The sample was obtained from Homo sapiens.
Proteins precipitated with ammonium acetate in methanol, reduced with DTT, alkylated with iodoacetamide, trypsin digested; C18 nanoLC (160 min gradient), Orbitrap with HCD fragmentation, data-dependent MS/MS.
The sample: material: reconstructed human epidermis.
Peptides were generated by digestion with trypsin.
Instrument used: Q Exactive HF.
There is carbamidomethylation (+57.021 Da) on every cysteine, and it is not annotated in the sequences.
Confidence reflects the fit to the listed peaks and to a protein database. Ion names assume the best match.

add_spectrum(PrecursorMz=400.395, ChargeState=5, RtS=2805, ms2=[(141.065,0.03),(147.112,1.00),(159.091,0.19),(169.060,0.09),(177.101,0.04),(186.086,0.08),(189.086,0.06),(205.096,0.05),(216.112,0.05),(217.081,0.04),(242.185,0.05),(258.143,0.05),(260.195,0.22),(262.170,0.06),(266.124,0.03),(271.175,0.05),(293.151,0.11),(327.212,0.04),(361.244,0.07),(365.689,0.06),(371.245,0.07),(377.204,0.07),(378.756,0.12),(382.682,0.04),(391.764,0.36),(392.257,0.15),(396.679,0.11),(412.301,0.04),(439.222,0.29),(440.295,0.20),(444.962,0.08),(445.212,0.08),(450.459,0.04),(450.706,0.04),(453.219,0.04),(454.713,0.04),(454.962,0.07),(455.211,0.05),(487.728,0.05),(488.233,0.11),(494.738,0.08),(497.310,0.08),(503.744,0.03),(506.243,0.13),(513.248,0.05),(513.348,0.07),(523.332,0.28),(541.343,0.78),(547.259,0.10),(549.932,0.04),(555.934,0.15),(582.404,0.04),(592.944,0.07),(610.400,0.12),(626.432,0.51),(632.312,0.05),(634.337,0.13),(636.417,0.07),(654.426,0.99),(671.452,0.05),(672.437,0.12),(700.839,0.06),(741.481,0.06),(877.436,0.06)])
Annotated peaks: 147.112 = y1, 377.204 = y3, 506.243 = y4, 634.337 = y5, 877.436 = y7, 439.222 = y7^2+, 293.151 = y7^3+, 503.744 = y8^2+, 547.259 = y9^2+, 632.312 = y11^2+, 700.839 = y12^2+, 513.248 = y13^3+, 555.934 = y15^3+, 205.096 = b2, 396.679 = b8^2+, 453.219 = b9^2+, 258.143 = y2-H2O, 488.233 = y4-H2O, 494.738 = y8-H2O^2+, 487.728 = b10-H2O^2+, 177.101 = a2, 266.124 = int(GAH), 159.091 = imm. W
Peptide: FGQGAHHGLSEGWKETEK
Conf.: high, 99%
Modified residues: none
Explained intensity: 35%
Bond coverage: 13 of 17
Protein: Suprabasin (SBSN, Q6UWP8)
Organism: Homo sapiens
Residues whose order the peaks leave open: F1-G2, G4-A5, G12-W13, T16-E17